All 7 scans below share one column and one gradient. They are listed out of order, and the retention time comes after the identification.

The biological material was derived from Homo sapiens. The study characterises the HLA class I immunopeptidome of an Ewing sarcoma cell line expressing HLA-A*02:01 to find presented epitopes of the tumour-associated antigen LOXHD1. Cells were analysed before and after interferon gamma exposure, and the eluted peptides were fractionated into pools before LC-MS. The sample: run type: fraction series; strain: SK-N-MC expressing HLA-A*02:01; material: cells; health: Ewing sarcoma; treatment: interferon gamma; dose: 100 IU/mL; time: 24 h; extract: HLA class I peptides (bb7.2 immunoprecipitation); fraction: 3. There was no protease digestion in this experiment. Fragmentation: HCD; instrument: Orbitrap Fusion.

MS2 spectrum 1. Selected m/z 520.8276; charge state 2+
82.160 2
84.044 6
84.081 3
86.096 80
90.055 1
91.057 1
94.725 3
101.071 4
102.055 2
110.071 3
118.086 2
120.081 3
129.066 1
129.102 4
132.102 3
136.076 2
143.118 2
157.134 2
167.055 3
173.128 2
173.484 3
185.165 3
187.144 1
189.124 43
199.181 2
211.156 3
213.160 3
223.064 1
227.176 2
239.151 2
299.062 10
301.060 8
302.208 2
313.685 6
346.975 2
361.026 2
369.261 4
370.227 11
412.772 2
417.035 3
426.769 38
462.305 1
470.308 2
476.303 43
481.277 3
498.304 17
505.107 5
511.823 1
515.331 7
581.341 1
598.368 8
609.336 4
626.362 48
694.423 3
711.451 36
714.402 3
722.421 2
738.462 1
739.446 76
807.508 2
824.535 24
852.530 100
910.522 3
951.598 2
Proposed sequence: RVLEQLIVA - 0.99
Fragment matches:
82.160 2 ?
84.044 6 immonium E-H2O
84.081 3 ?
86.096 80 immonium L/I
90.055 1 y1
91.057 1 ?
94.725 3 ?
101.071 4 immonium Q
102.055 2 immonium E
110.071 3 ?
118.086 2 ?
120.081 3 ?
129.066 1 ?
129.102 4 ?
132.102 3 ?
136.076 2 ?
143.118 2 ?
157.134 2 ?
167.055 3 ?
173.128 2 ?
173.484 3 ?
185.165 3 int. VL-CO
187.144 1 ?
189.124 43 y2
199.181 2 int. LI-CO
211.156 3 ?
213.160 3 int. VL
223.064 1 ?
227.176 2 int. LI
239.151 2 b2-NH3
299.062 10 ?
301.060 8 ?
302.208 2 y3
313.685 6 b5++
346.975 2 ?
361.026 2 ?
369.261 4 b3
370.227 11 b6++
412.772 2 ?
417.035 3 ?
426.769 38 b7++
462.305 1 ?
470.308 2 a4
476.303 43 b8++
481.277 3 b4-NH3
498.304 17 b4
505.107 5 ?
511.823 1 parent-H2O++
515.331 7 ?
581.341 1 ?
598.368 8 a5
609.336 4 b5-NH3
626.362 48 b5
694.423 3 ?
711.451 36 a6
714.402 3 ?
722.421 2 b6-NH3
738.462 1 ?
739.446 76 b6
807.508 2 ?
824.535 24 a7
852.530 100 b7
910.522 3 ?
951.598 2 b8
RT (min): 70.2

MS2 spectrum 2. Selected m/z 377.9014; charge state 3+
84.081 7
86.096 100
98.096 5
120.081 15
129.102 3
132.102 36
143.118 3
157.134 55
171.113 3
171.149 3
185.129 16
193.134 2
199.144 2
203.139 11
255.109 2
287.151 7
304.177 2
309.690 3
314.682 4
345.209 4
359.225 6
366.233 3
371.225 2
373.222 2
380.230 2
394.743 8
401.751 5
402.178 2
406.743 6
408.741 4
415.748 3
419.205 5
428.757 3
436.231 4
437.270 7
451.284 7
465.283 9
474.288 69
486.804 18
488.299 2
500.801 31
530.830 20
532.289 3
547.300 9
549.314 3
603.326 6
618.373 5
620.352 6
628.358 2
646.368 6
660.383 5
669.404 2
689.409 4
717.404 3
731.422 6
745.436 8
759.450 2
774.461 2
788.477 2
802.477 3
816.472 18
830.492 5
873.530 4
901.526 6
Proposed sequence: ALFRDKVVAL - 0.99
Fragment matches:
84.081 7 immonium K-NH3
86.096 100 immonium L/I
98.096 5 ?
120.081 15 immonium F
129.102 3 ?
132.102 36 y1
143.118 3 int. VA-CO
157.134 55 a2
171.113 3 int. VA
171.149 3 int. VV-CO
185.129 16 b2
193.134 2 ?
199.144 2 int. VV
203.139 11 y2
255.109 2 ?
287.151 7 ?
304.177 2 int. FR
309.690 3 ?
314.682 4 ?
345.209 4 ?
359.225 6 ?
366.233 3 ?
371.225 2 ?
373.222 2 ?
380.230 2 ?
394.743 8 ?
401.751 5 ?
402.178 2 ?
406.743 6 b7-H2O++
408.741 4 ?
415.748 3 b7++
419.205 5 int. FRD
428.757 3 ?
436.231 4 ?
437.270 7 ?
451.284 7 ?
465.283 9 b8++
474.288 69 y8++
486.804 18 ?
488.299 2 b4
500.801 31 b9++
530.830 20 y9++
532.289 3 int. LFRD
547.300 9 int. FRDK
549.314 3 ?
603.326 6 b5
618.373 5 ?
620.352 6 ?
628.358 2 ?
646.368 6 ?
660.383 5 ?
669.404 2 ?
689.409 4 ?
717.404 3 ?
731.422 6 b6
745.436 8 ?
759.450 2 ?
774.461 2 ?
788.477 2 ?
802.477 3 ?
816.472 18 ?
830.492 5 b7
873.530 4 ?
901.526 6 ?
RT (min): 62.3

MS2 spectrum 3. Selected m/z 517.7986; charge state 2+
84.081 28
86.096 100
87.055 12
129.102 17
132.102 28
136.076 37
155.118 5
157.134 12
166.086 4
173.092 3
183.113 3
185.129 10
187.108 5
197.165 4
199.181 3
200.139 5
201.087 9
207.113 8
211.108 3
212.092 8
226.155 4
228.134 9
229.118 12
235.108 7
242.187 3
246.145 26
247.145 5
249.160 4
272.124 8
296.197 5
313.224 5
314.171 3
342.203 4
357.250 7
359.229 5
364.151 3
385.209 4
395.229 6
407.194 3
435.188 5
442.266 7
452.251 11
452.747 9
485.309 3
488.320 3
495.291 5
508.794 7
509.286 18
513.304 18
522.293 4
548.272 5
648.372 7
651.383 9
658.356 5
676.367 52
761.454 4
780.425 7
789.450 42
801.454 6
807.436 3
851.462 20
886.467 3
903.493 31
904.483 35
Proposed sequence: KLAEAYLNL - 0.99
Fragment matches:
84.081 28 immonium K-NH3
86.096 100 immonium L/I
87.055 12 immonium N
129.102 17 ?
132.102 28 y1
136.076 37 immonium Y
155.118 5 ?
157.134 12 int. LA-CO
166.086 4 ?
173.092 3 int. AE-CO
183.113 3 ?
185.129 10 int. LA
187.108 5 ?
197.165 4 ?
199.181 3 ?
200.139 5 ?
201.087 9 int. AE
207.113 8 int. AY-CO
211.108 3 ?
212.092 8 ?
226.155 4 ?
228.134 9 y2-H2O
229.118 12 y2-NH3
235.108 7 int. AY
242.187 3 b2
246.145 26 y2
247.145 5 ?
249.160 4 ?
272.124 8 int. AEA
296.197 5 b3-NH3
313.224 5 b3
314.171 3 int. LAE
342.203 4 y3-NH3
357.250 7 ?
359.229 5 y3
364.151 3 int. EAY
385.209 4 int. LAEA
395.229 6 b7++
407.194 3 ?
435.188 5 int. AEAY
442.266 7 b4
452.251 11 b8++
452.747 9 ?
485.309 3 a5
488.320 3 ?
495.291 5 b5-H2O
508.794 7 parent-H2O++
509.286 18 parent-NH3++
513.304 18 b5
522.293 4 y4
548.272 5 ?
648.372 7 a6
651.383 9 ?
658.356 5 b6-H2O
676.367 52 b6
761.454 4 a7
780.425 7 ?
789.450 42 b7
801.454 6 ?
807.436 3 ?
851.462 20 ?
886.467 3 b8-NH3
903.493 31 b8
904.483 35 ?
RT (min): 68.3

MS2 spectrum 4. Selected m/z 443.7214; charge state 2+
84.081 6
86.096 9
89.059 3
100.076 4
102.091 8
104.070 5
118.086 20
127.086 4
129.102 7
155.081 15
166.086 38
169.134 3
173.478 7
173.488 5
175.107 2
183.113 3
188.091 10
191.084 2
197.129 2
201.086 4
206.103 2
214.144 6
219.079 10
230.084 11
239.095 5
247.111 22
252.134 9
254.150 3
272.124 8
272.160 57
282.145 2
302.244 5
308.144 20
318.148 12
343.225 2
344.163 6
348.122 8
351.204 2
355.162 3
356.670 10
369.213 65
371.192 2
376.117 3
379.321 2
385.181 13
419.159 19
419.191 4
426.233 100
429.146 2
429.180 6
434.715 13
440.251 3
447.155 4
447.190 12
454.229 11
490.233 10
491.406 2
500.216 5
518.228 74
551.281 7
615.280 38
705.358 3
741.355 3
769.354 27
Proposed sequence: VM(ox)AEAPPGV - 0.99
Fragment matches:
84.081 6 ?
86.096 9 ?
89.059 3 ?
100.076 4 y1-H2O
102.091 8 ?
104.070 5 ?
118.086 20 y1
127.086 4 int. PG-CO
129.102 7 ?
155.081 15 int. PG
166.086 38 ?
169.134 3 ?
173.478 7 ?
173.488 5 ?
175.107 2 y2
183.113 3 b2-CH4SO
188.091 10 ?
191.084 2 int. M(ox)A-CO
197.129 2 ?
201.086 4 int. AE
206.103 2 ?
214.144 6 ?
219.079 10 int. M(ox)A
230.084 11 ?
239.095 5 ?
247.111 22 b2
252.134 9 int. PPG
254.150 3 y3-H2O
272.124 8 int. AEA
272.160 57 y3
282.145 2 ?
302.244 5 ?
308.144 20 ?
318.148 12 b3
343.225 2 ?
344.163 6 ?
348.122 8 int. M(ox)AE
351.204 2 y4-H2O
355.162 3 ?
356.670 10 ?
369.213 65 y4
371.192 2 ?
376.117 3 ?
379.321 2 ?
385.181 13 ?
419.159 19 int. M(ox)AEA
419.191 4 ?
426.233 100 ?
429.146 2 ?
429.180 6 b4-H2O
434.715 13 parent-H2O++
440.251 3 y5
447.155 4 ?
447.190 12 b4
454.229 11 b5-CH4SO
490.233 10 a5
491.406 2 ?
500.216 5 b5-H2O
518.228 74 b5
551.281 7 y6-H2O
615.280 38 b6
705.358 3 b8-CH4SO
741.355 3 a8
769.354 27 b8
RT (min): 46.0

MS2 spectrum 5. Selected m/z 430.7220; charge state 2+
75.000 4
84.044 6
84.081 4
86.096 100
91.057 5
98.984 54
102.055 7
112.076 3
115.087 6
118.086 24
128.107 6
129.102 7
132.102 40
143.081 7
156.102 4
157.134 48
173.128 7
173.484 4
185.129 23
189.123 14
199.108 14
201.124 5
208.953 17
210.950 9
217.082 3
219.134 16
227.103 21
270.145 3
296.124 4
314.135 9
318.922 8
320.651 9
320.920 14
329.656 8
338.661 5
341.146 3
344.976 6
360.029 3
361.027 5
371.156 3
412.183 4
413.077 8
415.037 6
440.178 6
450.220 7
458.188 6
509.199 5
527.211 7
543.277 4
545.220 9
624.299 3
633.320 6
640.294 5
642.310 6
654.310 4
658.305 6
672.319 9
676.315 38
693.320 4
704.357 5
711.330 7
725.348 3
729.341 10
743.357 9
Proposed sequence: PESGSSLAL - 0.90
Fragment matches:
75.000 4 ?
84.044 6 immonium E-H2O
84.081 4 ?
86.096 100 immonium L/I
91.057 5 ?
98.984 54 ?
102.055 7 immonium E
112.076 3 ?
115.087 6 ?
118.086 24 ?
128.107 6 ?
129.102 7 ?
132.102 40 y1
143.081 7 ?
156.102 4 ?
157.134 48 ?
173.128 7 ?
173.484 4 ?
185.129 23 y2-H2O
189.123 14 ?
199.108 14 a2
201.124 5 ?
208.953 17 ?
210.950 9 ?
217.082 3 ?
219.134 16 ?
227.103 21 b2
270.145 3 ?
296.124 4 b3-H2O
314.135 9 b3
318.922 8 ?
320.651 9 ?
320.920 14 ?
329.656 8 ?
338.661 5 ?
341.146 3 ?
344.976 6 ?
360.029 3 ?
361.027 5 ?
371.156 3 b4
412.183 4 ?
413.077 8 ?
415.037 6 ?
440.178 6 b5-H2O
450.220 7 ?
458.188 6 b5
509.199 5 ?
527.211 7 b6-H2O
543.277 4 ?
545.220 9 b6
624.299 3 ?
633.320 6 ?
640.294 5 b7-H2O
642.310 6 ?
654.310 4 ?
658.305 6 b7
672.319 9 ?
676.315 38 ?
693.320 4 ?
704.357 5 ?
711.330 7 b8-H2O
725.348 3 ?
729.341 10 b8
743.357 9 ?
RT (min): 49.7

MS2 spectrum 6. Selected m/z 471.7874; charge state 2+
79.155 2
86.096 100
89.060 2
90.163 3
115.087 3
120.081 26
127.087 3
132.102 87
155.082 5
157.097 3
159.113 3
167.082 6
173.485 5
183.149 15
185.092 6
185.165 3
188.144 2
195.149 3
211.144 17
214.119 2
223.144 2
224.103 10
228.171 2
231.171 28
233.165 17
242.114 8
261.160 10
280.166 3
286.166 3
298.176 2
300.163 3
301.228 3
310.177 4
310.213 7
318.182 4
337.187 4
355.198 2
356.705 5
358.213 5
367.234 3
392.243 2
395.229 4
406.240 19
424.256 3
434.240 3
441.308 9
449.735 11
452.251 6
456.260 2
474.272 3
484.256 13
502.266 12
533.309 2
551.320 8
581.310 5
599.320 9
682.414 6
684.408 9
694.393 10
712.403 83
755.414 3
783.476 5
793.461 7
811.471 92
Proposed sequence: FLGPSPLVI - 0.99
Fragment matches:
79.155 2 ?
86.096 100 immonium L/I
89.060 2 ?
90.163 3 ?
115.087 3 ?
120.081 26 immonium F
127.087 3 int. GP-CO
132.102 87 y1
155.082 5 int. GP
157.097 3 int. PS-CO
159.113 3 ?
167.082 6 int. PS-H2O
173.485 5 ?
183.149 15 int. PL-CO
185.092 6 int. PS
185.165 3 ?
188.144 2 ?
195.149 3 ?
211.144 17 int. PL
214.119 2 ?
223.144 2 ?
224.103 10 int. GPS-H2O
228.171 2 ?
231.171 28 y2
233.165 17 a2
242.114 8 int. GPS
261.160 10 b2
280.166 3 int. SPL-H2O
286.166 3 ?
298.176 2 int. SPL
300.163 3 ?
301.228 3 ?
310.177 4 ?
310.213 7 int. PLV
318.182 4 b3
337.187 4 ?
355.198 2 int. LGPS
356.705 5 ?
358.213 5 ?
367.234 3 ?
392.243 2 ?
395.229 4 int. PSPL
406.240 19 ?
424.256 3 ?
434.240 3 ?
441.308 9 y4
449.735 11 ?
452.251 6 ?
456.260 2 ?
474.272 3 a5
484.256 13 b5-H2O
502.266 12 b5
533.309 2 ?
551.320 8 ?
581.310 5 b6-H2O
599.320 9 b6
682.414 6 y7
684.408 9 a7
694.393 10 b7-H2O
712.403 83 b7
755.414 3 ?
783.476 5 a8
793.461 7 b8-H2O
811.471 92 b8
RT (min): 101.6

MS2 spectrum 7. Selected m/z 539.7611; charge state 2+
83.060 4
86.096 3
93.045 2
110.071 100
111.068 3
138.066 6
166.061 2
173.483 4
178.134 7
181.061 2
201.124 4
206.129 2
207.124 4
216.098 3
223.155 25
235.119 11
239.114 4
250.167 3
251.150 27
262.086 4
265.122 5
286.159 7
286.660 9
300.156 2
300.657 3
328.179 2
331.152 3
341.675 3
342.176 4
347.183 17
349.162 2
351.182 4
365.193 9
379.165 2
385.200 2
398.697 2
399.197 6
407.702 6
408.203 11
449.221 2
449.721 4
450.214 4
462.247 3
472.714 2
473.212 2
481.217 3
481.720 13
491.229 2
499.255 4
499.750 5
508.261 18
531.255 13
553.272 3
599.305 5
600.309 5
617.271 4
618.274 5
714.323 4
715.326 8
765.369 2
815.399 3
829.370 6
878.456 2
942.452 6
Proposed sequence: HLNPHTNM(ox)V - 0.99
Fragment matches:
83.060 4 ?
86.096 3 immonium L/I
93.045 2 ?
110.071 100 immonium H
111.068 3 ?
138.066 6 ?
166.061 2 ?
173.483 4 ?
178.134 7 ?
181.061 2 ?
201.124 4 y2-CH4SO
206.129 2 ?
207.124 4 int. PH-CO
216.098 3 int. TN
223.155 25 a2
235.119 11 int. PH
239.114 4 int. HT
250.167 3 ?
251.150 27 b2
262.086 4 int. NM(ox)
265.122 5 y2
286.159 7 ?
286.660 9 ?
300.156 2 b5++
300.657 3 ?
328.179 2 ?
331.152 3 ?
341.675 3 b6-H2O++
342.176 4 ?
347.183 17 b3-H2O
349.162 2 int. NPH
351.182 4 ?
365.193 9 b3
379.165 2 y3
385.200 2 ?
398.697 2 b7-H2O++
399.197 6 ?
407.702 6 b7++
408.203 11 ?
449.221 2 ?
449.721 4 ?
450.214 4 ?
462.247 3 b4
472.714 2 ?
473.212 2 ?
481.217 3 b8++
481.720 13 ?
491.229 2 ?
499.255 4 ?
499.750 5 ?
508.261 18 ?
531.255 13 ?
553.272 3 y5-CH4SO
599.305 5 b5
600.309 5 ?
617.271 4 y5
618.274 5 ?
714.323 4 y6
715.326 8 ?
765.369 2 ?
815.399 3 ?
829.370 6 ?
878.456 2 ?
942.452 6 ?
RT (min): 23.2